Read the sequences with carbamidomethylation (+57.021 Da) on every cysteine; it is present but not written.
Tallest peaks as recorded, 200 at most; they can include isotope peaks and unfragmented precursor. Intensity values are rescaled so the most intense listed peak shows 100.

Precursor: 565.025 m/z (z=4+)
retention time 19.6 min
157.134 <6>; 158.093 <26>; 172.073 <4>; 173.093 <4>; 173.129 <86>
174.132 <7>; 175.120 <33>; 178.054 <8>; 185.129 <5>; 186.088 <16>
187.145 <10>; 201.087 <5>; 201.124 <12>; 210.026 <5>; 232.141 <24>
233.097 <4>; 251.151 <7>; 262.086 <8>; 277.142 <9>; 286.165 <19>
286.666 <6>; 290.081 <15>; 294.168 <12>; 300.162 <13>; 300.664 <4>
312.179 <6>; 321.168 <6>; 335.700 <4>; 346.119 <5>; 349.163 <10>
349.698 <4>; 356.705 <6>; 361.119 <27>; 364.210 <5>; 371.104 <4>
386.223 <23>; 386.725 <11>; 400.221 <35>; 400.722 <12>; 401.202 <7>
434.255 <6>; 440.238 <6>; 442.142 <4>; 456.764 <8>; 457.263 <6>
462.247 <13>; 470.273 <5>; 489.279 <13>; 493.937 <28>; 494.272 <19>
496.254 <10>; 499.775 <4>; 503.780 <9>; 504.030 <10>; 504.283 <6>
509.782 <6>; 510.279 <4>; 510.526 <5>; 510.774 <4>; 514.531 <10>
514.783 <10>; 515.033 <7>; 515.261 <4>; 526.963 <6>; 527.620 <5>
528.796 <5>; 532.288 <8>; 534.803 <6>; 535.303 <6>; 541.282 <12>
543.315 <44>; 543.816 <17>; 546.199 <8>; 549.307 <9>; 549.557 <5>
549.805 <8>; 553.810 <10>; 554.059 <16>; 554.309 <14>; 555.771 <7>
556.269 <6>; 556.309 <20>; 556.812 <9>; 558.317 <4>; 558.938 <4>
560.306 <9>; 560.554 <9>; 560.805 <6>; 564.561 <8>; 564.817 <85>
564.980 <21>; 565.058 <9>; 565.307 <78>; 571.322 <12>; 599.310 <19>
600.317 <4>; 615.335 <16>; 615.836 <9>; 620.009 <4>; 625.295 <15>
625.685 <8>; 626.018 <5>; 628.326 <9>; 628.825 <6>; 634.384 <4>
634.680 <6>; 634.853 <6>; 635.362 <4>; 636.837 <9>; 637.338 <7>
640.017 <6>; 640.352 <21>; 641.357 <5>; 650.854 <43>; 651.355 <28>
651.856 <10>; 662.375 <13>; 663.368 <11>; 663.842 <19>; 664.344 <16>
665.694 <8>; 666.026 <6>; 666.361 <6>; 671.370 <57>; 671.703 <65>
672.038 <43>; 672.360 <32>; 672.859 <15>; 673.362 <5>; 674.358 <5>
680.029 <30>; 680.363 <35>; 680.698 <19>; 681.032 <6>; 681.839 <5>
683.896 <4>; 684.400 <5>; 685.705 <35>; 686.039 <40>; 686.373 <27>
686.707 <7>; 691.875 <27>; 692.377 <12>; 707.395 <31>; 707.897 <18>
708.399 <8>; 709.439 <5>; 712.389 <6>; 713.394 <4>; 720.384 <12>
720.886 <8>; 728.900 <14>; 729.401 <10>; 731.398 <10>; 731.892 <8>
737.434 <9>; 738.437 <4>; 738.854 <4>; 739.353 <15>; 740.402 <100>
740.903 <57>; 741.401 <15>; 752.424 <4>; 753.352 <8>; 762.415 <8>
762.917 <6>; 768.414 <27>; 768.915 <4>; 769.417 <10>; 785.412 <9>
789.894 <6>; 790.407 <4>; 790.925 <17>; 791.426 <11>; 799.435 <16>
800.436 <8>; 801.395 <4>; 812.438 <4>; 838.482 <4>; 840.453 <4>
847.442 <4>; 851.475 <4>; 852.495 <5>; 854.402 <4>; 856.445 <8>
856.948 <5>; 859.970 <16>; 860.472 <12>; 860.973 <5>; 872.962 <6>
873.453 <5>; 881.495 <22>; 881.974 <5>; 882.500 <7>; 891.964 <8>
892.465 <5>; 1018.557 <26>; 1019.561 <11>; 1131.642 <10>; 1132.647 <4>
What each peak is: y1 +R = 175.120; y2 +H = 312.179; y3 +Q = 440.238; y4 +T = 541.282; y5 +V = 640.352; y6 +Q = 768.414; y7 +I = 881.495; y8 +H = 1018.557; y8 2+ = 509.782; y9 +L = 1131.642; y10 2+ +H = 634.853; y11 2+ +G = 663.368; y12 2+ +G = 691.875; y13 2+ +P = 740.402; y13 3+ = 493.937; y14 2+ +T = 790.925; y14 3+ = 527.620; y15 2+ +M = 856.445; y16 2+ +A = 891.964; b2 +NA = 186.088; b3 +C = 346.119; b5 +EA = 546.199; y2-H2O = 294.168; y13-H2O 2+ = 731.398; y15-H2O 2+ = 847.442; a2 = 158.093; PGGH internal = 349.163; ACE internal = 361.119; PGGHL internal = 462.247; PGGHLH internal = 599.310; y13 3+ iso1 = 494.272; y8 2+ iso1 = 510.279; PGGHLH internal iso1 = 600.317; y5 iso1 = 641.357; y12 2+ iso1 = 692.377; y13 2+ iso1 = 740.903; y13 2+ iso2 = 741.401; y6 iso1 = 769.417; y14 2+ iso1 = 791.426; y15 2+ iso1 = 856.948; y7 iso1 = 882.500; y16 2+ iso1 = 892.465; y8 iso1 = 1019.561; y9 iso1 = 1132.647
Candidates: {"NACEAMTPGGHLHIQVTQHR": "99%"}
Modified residues: only the fixed ones | Theoretical neutral mass: 2256.0640 Da | Matched intensity: 26% | Bonds covered: 18 of 19 | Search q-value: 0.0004 | From protein: histidine kinase (NITINOP_0351, A0A0S4KNI2) | Residues the ladder does not order: N1-A2

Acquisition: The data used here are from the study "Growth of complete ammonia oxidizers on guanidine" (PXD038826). The biological material was derived from Candidatus Nitrospira inopinata. Proteolysis was carried out with trypsin. Instrument: Q Exactive HF, HCD.